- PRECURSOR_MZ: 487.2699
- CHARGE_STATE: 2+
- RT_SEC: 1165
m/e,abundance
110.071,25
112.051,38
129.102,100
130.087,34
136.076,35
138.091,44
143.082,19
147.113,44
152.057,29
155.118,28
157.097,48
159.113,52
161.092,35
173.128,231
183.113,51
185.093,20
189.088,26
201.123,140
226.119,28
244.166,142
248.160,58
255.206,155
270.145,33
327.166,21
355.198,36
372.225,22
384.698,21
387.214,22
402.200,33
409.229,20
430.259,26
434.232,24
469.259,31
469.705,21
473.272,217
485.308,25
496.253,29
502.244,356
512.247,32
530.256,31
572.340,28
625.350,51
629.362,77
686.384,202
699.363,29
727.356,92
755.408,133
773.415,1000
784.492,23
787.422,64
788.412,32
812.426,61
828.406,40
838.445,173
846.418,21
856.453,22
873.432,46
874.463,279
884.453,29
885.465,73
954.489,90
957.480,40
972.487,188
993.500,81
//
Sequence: VTSGGSLQPK
Confidence: 0.99
Precursor mass error: +1.3 ppm | Bond coverage: 9 of 9 | Source protein: tRNA (adenine(58)-N(1))-methyltransferase non-catalytic subunit TRM6 (TRMT6, Q9UJA5) | Position in protein: 68-77 | Protein's organism: Homo sapiens | Neutral mass: 972.525 Da
Annotation: y8 at 773.415 | y9 at 874.463 | a2 at 173.128 | y7 at 686.384 | y2 at 244.166 | b2 at 201.123 | y8-H2O at 755.408 | y1-H2O at 129.102 | y6 at 629.362 | b2-H2O at 183.113 | y1 at 147.113 | y3-NH3 at 355.198 | TS-CO internal at 161.092 | y1-NH3 at 130.087 | b5 at 402.200 | b3-H2O at 270.145 | y5 at 572.340 | QP internal at 226.119 | TS internal at 189.088 | y4 at 485.308 | y3 at 372.225 | y8++ at 387.214 | y9-H2O at 856.453 | b4-H2O at 327.166

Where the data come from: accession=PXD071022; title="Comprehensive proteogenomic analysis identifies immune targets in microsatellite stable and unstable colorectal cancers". The sample was prepared from Homo sapiens. Recorded for this sample: material: primary tumor tissue (colon); clinical group: gastrointestinal stromal tumor; extract: HLA class I peptides (W6/32 immunoprecipitation). There was no protease digestion in this experiment. Which instrument? Orbitrap Ascend.